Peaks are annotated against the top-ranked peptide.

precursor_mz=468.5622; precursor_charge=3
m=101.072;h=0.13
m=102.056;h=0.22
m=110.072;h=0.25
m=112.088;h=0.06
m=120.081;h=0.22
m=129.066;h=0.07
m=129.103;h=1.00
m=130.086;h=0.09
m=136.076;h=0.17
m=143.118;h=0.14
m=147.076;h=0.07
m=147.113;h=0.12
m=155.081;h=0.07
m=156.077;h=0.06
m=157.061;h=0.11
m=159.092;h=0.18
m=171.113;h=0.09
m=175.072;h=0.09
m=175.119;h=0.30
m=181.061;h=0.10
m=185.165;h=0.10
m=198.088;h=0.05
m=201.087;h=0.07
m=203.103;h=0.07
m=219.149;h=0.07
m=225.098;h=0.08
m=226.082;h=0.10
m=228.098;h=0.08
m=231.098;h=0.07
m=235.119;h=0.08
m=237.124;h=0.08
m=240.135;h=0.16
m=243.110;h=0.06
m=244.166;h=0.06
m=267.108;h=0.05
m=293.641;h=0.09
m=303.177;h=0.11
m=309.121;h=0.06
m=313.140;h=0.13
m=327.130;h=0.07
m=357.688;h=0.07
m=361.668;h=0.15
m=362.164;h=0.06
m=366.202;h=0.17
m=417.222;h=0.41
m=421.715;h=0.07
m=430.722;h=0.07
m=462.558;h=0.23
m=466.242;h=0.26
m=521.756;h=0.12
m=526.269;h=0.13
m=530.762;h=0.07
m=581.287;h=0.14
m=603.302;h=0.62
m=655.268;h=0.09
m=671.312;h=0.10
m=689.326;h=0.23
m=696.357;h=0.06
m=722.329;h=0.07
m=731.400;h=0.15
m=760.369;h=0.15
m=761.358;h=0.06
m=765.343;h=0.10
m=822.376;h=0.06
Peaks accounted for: 175.119 is y1+ | 303.177 is y2+ | 417.222 is y3+ | 603.302 is y4+ | 731.400 is y5+ | 366.202 is y5++ | 430.722 is y6++ | 466.242 is y7++ | 530.762 is y8++ | 581.287 is y9++ | 243.110 is b2+ | 293.641 is y4-NH3++ | 357.688 is y5-NH3++ | 421.715 is y6-H2O++ | 521.756 is y8-H2O++ | 225.098 is b2-H2O+ | 226.082 is b2-NH3+ | 327.130 is b3-NH3+ | 655.268 is b6-H2O+ | 101.072 is a1+ | 462.558 is precursor-H2O+++ | 201.087 is EA internal | 203.103 is TE-CO internal | 231.098 is TE internal | 102.056 is E immonium | 112.088 is R-NH3 immonium | 159.092 is W immonium
Sequence: QNTEAEKWNQR [99%]
Formula: C58H90N20O21 | Mass error: +4.1 ppm | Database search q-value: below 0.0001 | Residues the ladder does not order: Q1-N2

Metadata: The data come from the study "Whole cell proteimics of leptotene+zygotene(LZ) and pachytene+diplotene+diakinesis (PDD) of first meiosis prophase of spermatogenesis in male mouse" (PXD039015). Species sampled: Mus musculus. Proteins were cut into peptides with trypsin. For these measurements the instrument was Q Exactive Plus and fragmentation was done by HCD.